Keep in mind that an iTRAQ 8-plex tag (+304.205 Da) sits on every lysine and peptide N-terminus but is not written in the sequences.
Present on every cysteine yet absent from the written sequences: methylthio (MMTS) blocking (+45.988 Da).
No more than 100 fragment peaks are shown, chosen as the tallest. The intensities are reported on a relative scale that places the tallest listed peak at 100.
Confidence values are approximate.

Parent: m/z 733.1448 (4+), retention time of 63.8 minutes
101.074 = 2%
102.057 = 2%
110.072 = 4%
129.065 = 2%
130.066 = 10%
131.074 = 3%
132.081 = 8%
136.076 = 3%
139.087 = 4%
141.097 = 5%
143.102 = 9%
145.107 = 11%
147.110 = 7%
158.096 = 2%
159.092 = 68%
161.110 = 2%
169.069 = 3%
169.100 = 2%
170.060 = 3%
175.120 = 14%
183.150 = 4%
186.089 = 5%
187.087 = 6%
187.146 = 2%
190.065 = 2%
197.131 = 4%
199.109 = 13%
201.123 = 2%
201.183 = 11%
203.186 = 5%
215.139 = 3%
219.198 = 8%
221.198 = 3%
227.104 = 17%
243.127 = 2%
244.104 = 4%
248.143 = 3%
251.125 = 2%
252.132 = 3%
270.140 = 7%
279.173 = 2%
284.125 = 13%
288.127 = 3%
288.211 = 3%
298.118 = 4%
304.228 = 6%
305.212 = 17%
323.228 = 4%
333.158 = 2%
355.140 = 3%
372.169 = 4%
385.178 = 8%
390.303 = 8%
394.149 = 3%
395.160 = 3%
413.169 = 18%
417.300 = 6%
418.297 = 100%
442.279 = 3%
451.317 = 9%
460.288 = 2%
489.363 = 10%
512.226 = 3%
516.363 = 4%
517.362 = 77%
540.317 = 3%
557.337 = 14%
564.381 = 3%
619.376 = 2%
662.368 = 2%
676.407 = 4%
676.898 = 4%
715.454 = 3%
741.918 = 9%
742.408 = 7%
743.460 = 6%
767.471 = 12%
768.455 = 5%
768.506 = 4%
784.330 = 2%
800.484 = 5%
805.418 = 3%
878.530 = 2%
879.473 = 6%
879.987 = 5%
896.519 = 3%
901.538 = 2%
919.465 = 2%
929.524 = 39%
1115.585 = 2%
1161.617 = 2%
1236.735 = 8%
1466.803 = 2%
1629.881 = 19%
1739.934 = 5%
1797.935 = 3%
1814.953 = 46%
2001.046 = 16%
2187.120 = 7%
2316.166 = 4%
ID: IVPEGEWGQFMDALREPLPATLR
Estimated probability: 0.99
Elemental formula: C126[13C]7H209N34[15N]O37S
Calculated monoisotopic mass: 2928.5475 Da
Cleavages seen: 16 of 22
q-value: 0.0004
Taxon: Homo sapiens
Precursor neutral mass: 2928.550 Da
Stretches of unproven order: M11-D12, A13-R15, P17-L18, A20-L22
Peak assignments: 159.092 [W immonium], 175.120 [y_1], 186.089 [GQ internal], 199.109 [PE-CO internal], 215.139 [TL internal], 227.104 [PE internal], 279.173 [y_5(2+)], 284.125 [PEG internal], 305.212 [cleaved tag], 333.158 [GQF internal], 372.169 [WGQ internal], 390.303 [a_1], 413.169 [PEGE internal], 418.297 [b_1], 442.279 [y_4-H2O], 460.288 [y_4], 489.363 [a_2], 517.362 [b_2], 540.317 [y_5-NH3], 557.337 [y_5], 741.918 [y_13(2+)], 743.460 [b_4], 767.471 [y_7], 800.484 [b_5], 879.473 [y_15(2+)], 896.519 [y_8], 929.524 [b_6], 1115.585 [b_7], 1236.735 [y_11], 1629.881 [y_14], 1739.934 [y_15-H2O], 1797.935 [y_16-NH3], 1814.953 [y_16], 2001.046 [y_17], 2187.120 [y_19], 2316.166 [y_20]

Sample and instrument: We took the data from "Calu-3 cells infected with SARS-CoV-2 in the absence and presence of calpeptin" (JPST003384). The specimen is from Homo sapiens. The protease used was trypsin. Mass spectrometer: TripleTOF 5600.